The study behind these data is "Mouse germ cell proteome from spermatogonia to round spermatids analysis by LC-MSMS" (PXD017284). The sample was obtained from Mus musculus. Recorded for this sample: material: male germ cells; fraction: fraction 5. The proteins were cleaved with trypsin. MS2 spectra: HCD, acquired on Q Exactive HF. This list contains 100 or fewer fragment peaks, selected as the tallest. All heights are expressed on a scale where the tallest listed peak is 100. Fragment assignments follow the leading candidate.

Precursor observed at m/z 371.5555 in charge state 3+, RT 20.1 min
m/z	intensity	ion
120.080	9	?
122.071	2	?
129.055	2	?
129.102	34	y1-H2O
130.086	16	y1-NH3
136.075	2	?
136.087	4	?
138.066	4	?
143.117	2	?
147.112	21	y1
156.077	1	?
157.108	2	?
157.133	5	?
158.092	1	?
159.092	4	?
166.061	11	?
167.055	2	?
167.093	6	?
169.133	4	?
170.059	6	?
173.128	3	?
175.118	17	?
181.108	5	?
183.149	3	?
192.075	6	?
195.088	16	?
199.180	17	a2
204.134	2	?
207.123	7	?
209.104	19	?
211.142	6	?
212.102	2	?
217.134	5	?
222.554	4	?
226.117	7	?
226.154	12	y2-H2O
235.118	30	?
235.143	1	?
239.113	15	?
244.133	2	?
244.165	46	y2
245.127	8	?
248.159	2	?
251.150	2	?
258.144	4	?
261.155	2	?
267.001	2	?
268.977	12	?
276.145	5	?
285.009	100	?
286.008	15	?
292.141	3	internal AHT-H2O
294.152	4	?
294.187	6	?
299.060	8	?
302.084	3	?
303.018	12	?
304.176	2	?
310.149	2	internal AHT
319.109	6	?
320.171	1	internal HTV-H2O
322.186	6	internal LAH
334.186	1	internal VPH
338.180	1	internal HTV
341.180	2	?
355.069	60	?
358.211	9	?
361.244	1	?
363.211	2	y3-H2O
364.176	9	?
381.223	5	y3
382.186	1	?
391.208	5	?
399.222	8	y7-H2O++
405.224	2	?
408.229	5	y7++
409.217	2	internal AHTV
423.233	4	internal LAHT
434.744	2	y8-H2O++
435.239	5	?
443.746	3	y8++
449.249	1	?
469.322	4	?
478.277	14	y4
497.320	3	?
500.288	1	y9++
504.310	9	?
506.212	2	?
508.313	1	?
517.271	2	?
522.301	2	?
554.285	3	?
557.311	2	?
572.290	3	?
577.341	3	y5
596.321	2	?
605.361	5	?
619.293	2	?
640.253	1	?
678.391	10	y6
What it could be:
1. LLAHTVPHPK, 99%
Calculated mass: 1111.6502 Da
Bonds covered: 9 of 9
Protein's organism: Mus musculus
Measured neutral mass: 1111.645 Da
Stretches of unproven order: none